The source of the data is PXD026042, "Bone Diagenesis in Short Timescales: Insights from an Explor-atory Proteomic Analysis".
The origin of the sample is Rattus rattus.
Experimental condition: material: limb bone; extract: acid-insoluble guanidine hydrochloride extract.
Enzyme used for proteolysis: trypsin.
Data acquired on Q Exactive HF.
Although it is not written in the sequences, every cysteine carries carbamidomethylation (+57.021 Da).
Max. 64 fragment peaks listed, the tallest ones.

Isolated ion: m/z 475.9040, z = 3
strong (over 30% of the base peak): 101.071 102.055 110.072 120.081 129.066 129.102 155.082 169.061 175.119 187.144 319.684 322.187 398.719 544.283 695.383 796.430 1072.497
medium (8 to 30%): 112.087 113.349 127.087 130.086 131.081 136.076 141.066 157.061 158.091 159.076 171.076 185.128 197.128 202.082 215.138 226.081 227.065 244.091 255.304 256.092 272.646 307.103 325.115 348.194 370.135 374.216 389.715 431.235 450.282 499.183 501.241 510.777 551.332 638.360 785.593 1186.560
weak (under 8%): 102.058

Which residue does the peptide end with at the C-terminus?
Arginine (R)

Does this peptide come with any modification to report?
No, nothing to report.

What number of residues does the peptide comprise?
The peptide is 13 residues long.

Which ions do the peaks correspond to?
y1: 175.119
y2: 322.187
y3: 450.282
y4: 551.332
y5: 638.360
y5++: 319.684
y6: 695.383
y6++: 348.194
y7: 796.430
y7++: 398.719
y1-NH3: 158.091
y7-H2O++: 389.715
y9-H2O++: 510.777
b2-H2O: 169.061
b3-H2O: 256.092
b4-H2O: 370.135
b5-H2O: 499.183
a1: 102.055
a2: 159.076
int IT-CO: 187.144
int IT-H2O: 197.128
int SN: 202.082
int IT: 215.138
int NE-H2O: 226.081
int NE: 244.091
R-NH3 immonium: 112.087
F immonium: 120.081

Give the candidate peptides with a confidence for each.
EGSNEITGSTKFR
Match confidence: 0.99